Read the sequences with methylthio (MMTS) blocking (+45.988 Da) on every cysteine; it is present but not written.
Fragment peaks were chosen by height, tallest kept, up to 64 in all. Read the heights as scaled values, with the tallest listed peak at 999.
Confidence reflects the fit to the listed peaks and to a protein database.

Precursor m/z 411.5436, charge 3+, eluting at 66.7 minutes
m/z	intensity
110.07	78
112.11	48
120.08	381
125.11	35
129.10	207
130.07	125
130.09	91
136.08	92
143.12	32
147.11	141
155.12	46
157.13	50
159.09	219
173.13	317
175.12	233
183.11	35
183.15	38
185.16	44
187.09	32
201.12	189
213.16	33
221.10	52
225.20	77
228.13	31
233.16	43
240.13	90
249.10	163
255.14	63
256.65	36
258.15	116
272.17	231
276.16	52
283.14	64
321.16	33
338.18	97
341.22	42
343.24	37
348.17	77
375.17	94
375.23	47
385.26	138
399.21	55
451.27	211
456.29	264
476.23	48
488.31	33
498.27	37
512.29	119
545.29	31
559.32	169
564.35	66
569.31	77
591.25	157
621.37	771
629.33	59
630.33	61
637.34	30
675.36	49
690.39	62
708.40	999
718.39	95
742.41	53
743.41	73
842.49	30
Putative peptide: (-17.03)-QHVQDWAIPR, very strong
PTMs: cyclisation to pyroglutamate on the N-terminus | Monoisotopic mass: 1231.6098 Da | Precursor error: -0.7 ppm | Bond coverage: 8 of 9 | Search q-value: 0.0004 | From protein: L-gulonolactone oxidase (Gulo, P10867) | Protein positions: 304-313 | Measured neutral mass: 1231.609 Da
Identified fragments:
y1 175.12
y2 272.17
y3 385.26
y4 456.29
b2 249.10
b3 348.17
b4 476.23
b5 591.25
y2-NH3 255.14
a2 221.10
imm(H) 110.07
imm(W) 159.09

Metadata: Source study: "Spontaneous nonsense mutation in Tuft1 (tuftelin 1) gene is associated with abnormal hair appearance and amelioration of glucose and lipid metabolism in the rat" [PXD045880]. Organism(s): Rattus norvegicus. Conditions of this sample: strain: BXH6 recombinant inbred; material: liver; genotype: wild type. Digestion: trypsin. Peptides were fragmented with HCD and the spectra were recorded on Orbitrap Exploris 480.